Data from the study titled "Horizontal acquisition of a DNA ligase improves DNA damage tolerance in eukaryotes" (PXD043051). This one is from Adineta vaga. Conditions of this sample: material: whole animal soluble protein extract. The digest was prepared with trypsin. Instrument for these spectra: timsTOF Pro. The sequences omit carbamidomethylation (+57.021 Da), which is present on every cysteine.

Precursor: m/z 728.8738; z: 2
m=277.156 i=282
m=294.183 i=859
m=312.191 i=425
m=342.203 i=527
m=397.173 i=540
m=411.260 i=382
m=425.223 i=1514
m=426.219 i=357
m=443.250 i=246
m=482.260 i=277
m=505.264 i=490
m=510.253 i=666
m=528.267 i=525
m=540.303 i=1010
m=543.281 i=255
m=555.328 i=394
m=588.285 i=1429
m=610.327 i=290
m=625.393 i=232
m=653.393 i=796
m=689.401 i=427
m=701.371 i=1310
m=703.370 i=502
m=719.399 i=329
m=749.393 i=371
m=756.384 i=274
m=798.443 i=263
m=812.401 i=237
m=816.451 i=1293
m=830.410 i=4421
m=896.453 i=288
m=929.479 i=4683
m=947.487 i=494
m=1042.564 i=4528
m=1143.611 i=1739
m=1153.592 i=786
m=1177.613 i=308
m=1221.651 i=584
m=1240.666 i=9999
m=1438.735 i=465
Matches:
* DTPTLVELYMFK - 0.99
Theoretical neutral mass: 1455.7320 Da
Precursor error: +0.7 ppm
Intensity explained: 81%
Order not shown by the fragments: D1-T2, F11-K12
Ions assigned: y2 (294.183) | y3 (425.223) | y4 (588.285) | y5 (701.371) | y6 (830.410) | y7 (929.479) | y8 (1042.564) | y9 (1143.611) | y10 (1240.666) | b5 (528.267) | b7 (756.384) | y2-NH3 (277.156) | y6-H2O (812.401) | b4-H2O (397.173) | b5-H2O (510.253) | PTL internal (312.191) | LVE internal (342.203) | PTLV internal (411.260) | TLVE internal (443.250) | VELY internal (505.264) | PTLVE internal (540.303)